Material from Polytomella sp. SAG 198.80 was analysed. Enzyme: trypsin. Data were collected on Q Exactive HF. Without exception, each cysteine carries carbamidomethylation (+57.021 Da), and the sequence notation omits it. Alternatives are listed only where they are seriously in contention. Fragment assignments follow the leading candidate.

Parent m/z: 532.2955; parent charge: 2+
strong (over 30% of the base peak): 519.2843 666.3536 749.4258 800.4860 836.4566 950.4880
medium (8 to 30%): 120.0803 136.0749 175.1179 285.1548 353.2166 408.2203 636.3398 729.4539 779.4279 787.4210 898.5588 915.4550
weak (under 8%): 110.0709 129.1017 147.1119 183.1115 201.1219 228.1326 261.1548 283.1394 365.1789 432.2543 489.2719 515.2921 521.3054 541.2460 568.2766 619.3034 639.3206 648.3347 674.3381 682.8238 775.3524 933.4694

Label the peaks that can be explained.
175.1179 (y1 +R) | 432.2543 (y4 +AVS) | 519.2843 (y5 +S) | 666.3536 (y6 +F) | 779.4279 (y7 +L) | 836.4566 (y8 +G) | 950.4880 (y9 +N) | 228.1326 (b2 +LN) | 285.1548 (b3 +G) | 648.3347 (y6-H2O) | 933.4694 (y9-NH3) | 120.0803 (imm F)

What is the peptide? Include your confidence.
{"LNGLFSAVSR": 0.99}

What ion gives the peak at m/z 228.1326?
m/z: 228.1326 | Ion: b2 | Description: the first 2 residues (LN), charge 1+

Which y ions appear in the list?
y1, y4, y5, y6, y7, y8 and y9.

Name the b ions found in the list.
b2 and b3.

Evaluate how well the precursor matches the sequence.
The m/z calculates to 532.2984, so the error is -5.4 ppm.